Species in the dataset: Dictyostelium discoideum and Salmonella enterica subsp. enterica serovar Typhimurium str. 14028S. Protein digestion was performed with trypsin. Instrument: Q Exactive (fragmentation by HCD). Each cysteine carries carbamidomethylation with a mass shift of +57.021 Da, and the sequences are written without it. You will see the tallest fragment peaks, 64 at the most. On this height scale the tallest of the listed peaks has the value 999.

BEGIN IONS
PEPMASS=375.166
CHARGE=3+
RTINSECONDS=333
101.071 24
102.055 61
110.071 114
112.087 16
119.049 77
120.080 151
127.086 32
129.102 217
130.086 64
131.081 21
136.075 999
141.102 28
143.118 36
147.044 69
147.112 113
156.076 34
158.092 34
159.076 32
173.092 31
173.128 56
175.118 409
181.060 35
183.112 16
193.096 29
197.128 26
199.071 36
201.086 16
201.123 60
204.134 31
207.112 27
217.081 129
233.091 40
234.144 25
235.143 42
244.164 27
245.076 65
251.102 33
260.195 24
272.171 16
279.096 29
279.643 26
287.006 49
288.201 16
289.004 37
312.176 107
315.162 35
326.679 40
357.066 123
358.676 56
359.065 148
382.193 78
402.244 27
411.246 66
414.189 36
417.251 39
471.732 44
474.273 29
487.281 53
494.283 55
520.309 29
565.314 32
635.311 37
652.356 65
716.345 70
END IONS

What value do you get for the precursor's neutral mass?
1122.476 Da, the result of (m/z minus 1.00728) times 3.

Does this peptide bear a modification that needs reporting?
Yes, the peptide has oxidation on M6.

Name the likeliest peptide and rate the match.
YDESAM(+15.99)VHR [near certain, 99%]

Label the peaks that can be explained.
* 136.08 = Imm-Y
* 175.12 = y1
* 217.08 = int(ES)
* 110.07 = Imm-H
* 312.18 = y2
* 716.35 = y6
* 411.25 = y3
* 245.08 = int(DE)
* 102.06 = Imm-E
* 358.68 = y6²⁺
* 494.28 = y4-CH4SO
* 326.68 = y6-CH4SO²⁺
* 199.07 = int(ES-H2O)
* 414.19 = y7-H2O²⁺
* 315.16 = y5²⁺
* 158.09 = y1-NH3
* 251.10 = a2
* 159.08 = int(SA)
* 565.31 = y5-CH4SO
* 279.10 = b2
* 279.64 = y4²⁺
* 131.08 = int(SA-CO)
* 112.09 = Imm-R-NH3

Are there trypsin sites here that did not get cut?
No.